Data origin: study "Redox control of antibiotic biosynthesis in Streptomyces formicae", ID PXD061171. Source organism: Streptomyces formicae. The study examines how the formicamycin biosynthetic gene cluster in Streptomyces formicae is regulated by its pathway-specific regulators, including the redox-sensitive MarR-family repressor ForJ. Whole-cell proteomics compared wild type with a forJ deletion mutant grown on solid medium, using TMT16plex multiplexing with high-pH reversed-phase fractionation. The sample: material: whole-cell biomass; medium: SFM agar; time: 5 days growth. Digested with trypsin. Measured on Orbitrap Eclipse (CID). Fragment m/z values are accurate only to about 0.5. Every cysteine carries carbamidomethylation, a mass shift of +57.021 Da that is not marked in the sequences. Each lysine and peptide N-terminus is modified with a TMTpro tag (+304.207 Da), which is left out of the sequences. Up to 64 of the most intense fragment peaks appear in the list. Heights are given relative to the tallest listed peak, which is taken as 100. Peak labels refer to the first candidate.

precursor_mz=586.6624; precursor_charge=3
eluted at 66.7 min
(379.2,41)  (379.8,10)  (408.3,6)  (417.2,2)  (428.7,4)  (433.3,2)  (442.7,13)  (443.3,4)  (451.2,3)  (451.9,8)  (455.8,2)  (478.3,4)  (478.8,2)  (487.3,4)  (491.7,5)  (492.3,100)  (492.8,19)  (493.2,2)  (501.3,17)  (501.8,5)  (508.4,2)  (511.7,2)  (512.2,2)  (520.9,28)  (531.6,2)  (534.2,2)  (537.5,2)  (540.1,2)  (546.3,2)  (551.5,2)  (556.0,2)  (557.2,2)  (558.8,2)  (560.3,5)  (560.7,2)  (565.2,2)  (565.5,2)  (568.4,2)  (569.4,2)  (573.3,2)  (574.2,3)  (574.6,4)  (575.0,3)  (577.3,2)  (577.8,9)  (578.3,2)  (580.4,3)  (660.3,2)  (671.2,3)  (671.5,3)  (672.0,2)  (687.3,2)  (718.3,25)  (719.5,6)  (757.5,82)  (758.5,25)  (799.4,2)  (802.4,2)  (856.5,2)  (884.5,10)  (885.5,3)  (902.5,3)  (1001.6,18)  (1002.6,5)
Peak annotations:
y7^2: 379.2
y3: 417.2
b7-H2O^2: 442.7
b8-H2O^2: 492.3
b8^2: 501.3
y10^2: 520.9
b3: 546.3
y5: 573.3
y6: 660.3
b5: 718.3
b5 isotope: 719.5
y7: 757.5
y7 isotope: 758.5
y8: 856.5
b7-H2O: 884.5
b7-H2O isotope: 885.5
b7: 902.5
b8: 1001.6
b8 isotope: 1002.6
Proposed peptide: GAIGDPSVPSGVLER
Confidence: 0.99
Other candidates: none found
Formula: C70[13C]7H129N19[15N]2O25
Calculated monoisotopic mass: 1756.9644 Da
Mass error: +0.5 ppm
Cleavages seen: 7 of 14
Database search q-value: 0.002
Protein's organism: Streptomyces formicae
Specificity: one end was not made by the enzyme